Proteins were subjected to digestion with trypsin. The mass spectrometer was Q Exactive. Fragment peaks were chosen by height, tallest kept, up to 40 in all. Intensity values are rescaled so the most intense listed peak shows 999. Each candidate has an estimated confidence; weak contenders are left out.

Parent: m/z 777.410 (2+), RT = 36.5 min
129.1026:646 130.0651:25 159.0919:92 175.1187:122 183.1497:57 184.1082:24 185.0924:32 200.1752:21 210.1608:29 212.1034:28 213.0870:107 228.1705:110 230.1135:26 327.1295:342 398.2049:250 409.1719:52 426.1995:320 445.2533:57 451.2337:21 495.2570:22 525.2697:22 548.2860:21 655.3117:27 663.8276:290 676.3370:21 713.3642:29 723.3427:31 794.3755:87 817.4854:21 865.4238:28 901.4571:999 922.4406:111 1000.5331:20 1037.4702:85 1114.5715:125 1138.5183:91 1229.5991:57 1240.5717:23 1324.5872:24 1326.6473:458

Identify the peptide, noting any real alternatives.
KVPDNVPQQEMLR [99%]

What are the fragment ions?
175.1187 → y1+
185.0924 → internal-PD-CO
200.1752 → a2+
210.1608 → b2-H2O+
213.0870 → internal-PD
228.1705 → b2+
327.1295 → internal-PDN
426.1995 → internal-VPDN
451.2337 → y7++
495.2570 → b9-NH3++
548.2860 → y4+
655.3117 → y11-NH3++
663.8276 → y11++
676.3370 → y5+
713.3642 → y12++
901.4571 → y7+
1000.5331 → y8+
1114.5715 → y9+
1229.5991 → y10+
1326.6473 → y11+
Likely also present: QTWTDGAAYDAQAR (2+), giving b2+ 230.1135, y4+ 445.2533, y6+ 723.3427, y7+ 794.3755, y9+ 922.4406, y10+ 1037.4702, y11+ 1138.5183, y12+ 1324.5872